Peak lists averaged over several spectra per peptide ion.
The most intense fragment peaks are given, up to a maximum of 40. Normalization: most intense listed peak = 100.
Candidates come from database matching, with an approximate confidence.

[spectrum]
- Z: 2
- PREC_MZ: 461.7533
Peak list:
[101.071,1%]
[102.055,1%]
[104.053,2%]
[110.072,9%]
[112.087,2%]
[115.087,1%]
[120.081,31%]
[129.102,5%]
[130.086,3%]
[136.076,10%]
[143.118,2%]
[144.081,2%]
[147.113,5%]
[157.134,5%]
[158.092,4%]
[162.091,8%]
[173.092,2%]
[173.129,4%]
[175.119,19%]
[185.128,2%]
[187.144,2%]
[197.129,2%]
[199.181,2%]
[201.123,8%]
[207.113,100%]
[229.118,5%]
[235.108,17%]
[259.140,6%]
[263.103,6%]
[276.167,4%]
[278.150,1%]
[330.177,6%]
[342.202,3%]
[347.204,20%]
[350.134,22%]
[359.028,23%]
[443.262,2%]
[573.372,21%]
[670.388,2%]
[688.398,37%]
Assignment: SFDLIATR (secure, 99%)
Modifications: none
Molecular formula: C41H67N11O13
Share of listed intensity explained: 79%
From protein: Phosphate acetyltransferase (pta, P0A9M8)
Species: Escherichia coli
Order not fixed by the main ion series: S1-F2
Ion assignments:
  112.087 imm(R-NH3)
  120.081 imm(F)
  157.134 int(IA-CO)
  158.092 y1-NH3
  173.092 int(AT)
  175.119 y1
  185.128 int(IA)
  201.123 int(DL-CO)
  207.113 a2
  229.118 int(DL)
  235.108 b2
  259.140 y2-NH3
  263.103 int(FD)
  276.167 y2
  330.177 y3-NH3
  342.202 int(DLI)
  347.204 y3
  350.134 b3
  443.262 y4-NH3
  573.372 y5
  670.388 y6-H2O
  688.398 y6

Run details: Taxon: Escherichia coli. Fragmentation method: HCD.